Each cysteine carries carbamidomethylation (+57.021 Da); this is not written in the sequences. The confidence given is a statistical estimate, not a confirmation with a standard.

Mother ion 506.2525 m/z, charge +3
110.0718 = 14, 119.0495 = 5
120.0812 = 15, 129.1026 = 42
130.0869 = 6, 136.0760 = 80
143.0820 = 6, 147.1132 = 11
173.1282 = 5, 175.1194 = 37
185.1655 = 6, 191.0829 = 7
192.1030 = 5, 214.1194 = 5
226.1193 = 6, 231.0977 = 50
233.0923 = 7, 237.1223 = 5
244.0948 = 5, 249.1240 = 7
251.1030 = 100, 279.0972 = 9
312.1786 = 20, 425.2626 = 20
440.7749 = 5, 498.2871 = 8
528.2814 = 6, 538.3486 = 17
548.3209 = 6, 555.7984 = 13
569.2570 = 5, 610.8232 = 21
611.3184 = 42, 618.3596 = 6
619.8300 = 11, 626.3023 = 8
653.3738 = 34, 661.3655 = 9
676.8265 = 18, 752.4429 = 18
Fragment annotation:
| m/z | ion |
|---|---|
| 175.1194 | y1 +R |
| 312.1786 | y2 +H |
| 425.2626 | y3 +I |
| 538.3486 | y4 +I |
| 653.3738 | y5 +D |
| 752.4429 | y6 +V |
| 440.7749 | y7++ +K |
| 498.2871 | y8++ +D |
| 555.7984 | y9++ +D |
| 619.8300 | y10++ +Q |
| 279.0972 | b2 +DY |
| 610.8232 | y10-H2O++ |
| 611.3184 | y10-NH3++ |
| 251.1030 | a2 |
| 244.0948 | internal-QD |
| 110.0718 | imm(H) |
| 136.0760 | imm(Y) |
ID: DYQDDKVDIIHR, 99%
PTMs: none; Monoisotopic mass: 1515.7318 Da; Intensity explained: 65%; Bonds covered: 10 of 11; Source protein: Eukaryotic translation initiation factor 4C (EIF1, D7FLZ6); Protein positions: 83-94; Measured neutral mass: 1515.736 Da

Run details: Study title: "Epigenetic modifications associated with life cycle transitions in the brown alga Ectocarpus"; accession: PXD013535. The biological material was derived from Ectocarpus siliculosus. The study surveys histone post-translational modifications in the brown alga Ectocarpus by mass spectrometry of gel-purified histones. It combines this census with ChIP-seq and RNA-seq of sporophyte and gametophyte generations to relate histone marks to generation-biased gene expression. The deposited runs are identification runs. Proteins were cut into peptides with trypsin. Spectra were acquired by HCD fragmentation; the instrument was Q Exactive HF-X.